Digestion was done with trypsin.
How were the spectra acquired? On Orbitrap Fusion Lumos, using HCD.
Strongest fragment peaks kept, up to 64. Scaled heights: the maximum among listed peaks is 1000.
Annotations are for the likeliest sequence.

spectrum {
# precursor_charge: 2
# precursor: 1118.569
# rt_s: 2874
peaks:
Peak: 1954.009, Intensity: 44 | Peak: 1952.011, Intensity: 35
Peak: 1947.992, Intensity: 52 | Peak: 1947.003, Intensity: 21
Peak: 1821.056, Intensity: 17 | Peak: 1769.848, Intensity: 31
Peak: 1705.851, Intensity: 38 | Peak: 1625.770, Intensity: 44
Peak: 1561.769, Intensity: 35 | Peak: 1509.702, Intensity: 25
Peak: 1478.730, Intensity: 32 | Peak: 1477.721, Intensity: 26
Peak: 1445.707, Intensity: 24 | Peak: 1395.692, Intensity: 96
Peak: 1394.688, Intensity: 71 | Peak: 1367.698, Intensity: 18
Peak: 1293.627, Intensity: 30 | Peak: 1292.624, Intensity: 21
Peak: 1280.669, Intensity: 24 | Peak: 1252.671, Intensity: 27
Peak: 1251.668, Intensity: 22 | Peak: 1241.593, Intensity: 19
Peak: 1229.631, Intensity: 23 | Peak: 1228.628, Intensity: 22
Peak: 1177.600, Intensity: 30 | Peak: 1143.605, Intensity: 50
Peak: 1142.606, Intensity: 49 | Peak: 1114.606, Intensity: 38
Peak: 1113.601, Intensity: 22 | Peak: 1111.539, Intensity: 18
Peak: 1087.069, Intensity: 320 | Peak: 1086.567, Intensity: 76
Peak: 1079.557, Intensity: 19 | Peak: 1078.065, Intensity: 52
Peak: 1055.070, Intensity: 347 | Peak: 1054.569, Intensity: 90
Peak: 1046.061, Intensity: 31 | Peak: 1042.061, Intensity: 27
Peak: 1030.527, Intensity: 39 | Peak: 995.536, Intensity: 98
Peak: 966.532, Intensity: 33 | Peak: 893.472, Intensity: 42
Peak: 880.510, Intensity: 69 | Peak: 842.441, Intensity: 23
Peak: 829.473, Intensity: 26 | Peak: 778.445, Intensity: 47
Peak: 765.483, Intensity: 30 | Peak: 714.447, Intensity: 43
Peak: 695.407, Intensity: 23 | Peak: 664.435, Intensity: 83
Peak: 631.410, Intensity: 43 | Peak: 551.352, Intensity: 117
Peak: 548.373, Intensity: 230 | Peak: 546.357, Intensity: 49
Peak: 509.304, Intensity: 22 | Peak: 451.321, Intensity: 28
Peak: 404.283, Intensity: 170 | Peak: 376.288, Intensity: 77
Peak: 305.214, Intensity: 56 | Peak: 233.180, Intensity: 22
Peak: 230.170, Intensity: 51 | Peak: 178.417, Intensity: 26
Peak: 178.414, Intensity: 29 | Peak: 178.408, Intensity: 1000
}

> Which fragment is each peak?
305.21: intact tag, 376.29: a1, 404.28: b1, 451.32: y1, 548.37: y2, 551.35: b2, 631.41: y3-CH4SO, 664.44: b3, 695.41: y3, 765.48: b4, 778.45: y4-CH4SO, 842.44: y4, 880.51: b5, 893.47: y5-CH4SO, 995.54: b6, 1030.53: y6-CH4SO, 1086.57: parent-CH4SO++, 1114.61: a7, 1142.61: b7, 1143.61: b7 13C, 1177.60: y7-CH4SO, 1241.59: y7, 1292.62: y8-CH4SO, 1293.63: y8-CH4SO 13C, 1394.69: b9, 1395.69: b9 13C, 1477.72: b10-CH4SO, 1478.73: b10-CH4SO 13C

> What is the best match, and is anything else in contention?
[+304.2071]-VFITDDFHDM[+15.9949]M[+15.9949]PK[+304.2071]
Conf.: confident, 99%

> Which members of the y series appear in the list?
y1, y2, y3, y4 and y7.

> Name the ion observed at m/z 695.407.
At m/z 695.407 the ion is y3, which denotes the last 3 residues (MPK), charge 1+.